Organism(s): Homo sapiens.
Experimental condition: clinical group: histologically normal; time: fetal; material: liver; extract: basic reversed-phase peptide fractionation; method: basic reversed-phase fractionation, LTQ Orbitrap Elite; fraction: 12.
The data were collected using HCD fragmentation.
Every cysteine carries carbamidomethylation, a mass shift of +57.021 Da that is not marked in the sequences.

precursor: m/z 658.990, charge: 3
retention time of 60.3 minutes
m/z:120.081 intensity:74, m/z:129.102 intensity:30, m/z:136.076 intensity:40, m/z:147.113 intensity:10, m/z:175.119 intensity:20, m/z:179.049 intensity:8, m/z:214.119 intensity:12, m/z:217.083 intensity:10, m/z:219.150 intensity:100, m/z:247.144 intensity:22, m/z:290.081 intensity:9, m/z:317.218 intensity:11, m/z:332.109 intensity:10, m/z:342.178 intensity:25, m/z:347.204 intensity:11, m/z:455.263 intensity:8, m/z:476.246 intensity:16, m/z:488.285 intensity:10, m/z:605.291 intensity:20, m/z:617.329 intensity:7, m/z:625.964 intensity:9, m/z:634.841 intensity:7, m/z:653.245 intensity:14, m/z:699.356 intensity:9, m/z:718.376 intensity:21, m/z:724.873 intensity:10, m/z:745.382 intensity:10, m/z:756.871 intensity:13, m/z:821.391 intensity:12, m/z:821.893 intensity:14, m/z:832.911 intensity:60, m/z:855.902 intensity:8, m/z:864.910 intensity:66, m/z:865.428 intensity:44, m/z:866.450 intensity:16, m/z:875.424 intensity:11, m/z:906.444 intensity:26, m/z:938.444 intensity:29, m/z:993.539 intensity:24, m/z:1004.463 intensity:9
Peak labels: 219.15 -> a2, 120.08 -> immonium F, 864.91 -> y14++, 832.91 -> y14-CH4SO++, 938.44 -> y15++, 906.44 -> y15-CH4SO++, 993.54 -> y8, 247.14 -> b2, 718.38 -> y6, 605.29 -> y5, 175.12 -> y1, 476.25 -> y4, 821.89 -> y13++ M+1, 756.87 -> y12++, 821.39 -> y13++, 347.20 -> y3, 724.87 -> y12-CH4SO++, 332.11 -> int SED, 217.08 -> int SE, 625.96 -> y15+++, 699.36 -> y11++, 855.90 -> y14-H2O++, 634.84 -> y10++
Best candidate: VFSEDEM(ox)KKFLEEATR (prob. 0.99)
Theoretical neutral mass: 1973.9404 Da
Share of listed intensity explained: 68%
Bond coverage: 12 of 15
Protein: Carbamoyl-phosphate synthase [ammonia], mitochondrial (CPS1, P31327)
Location: 1142-1157
Protein's organism: Homo sapiens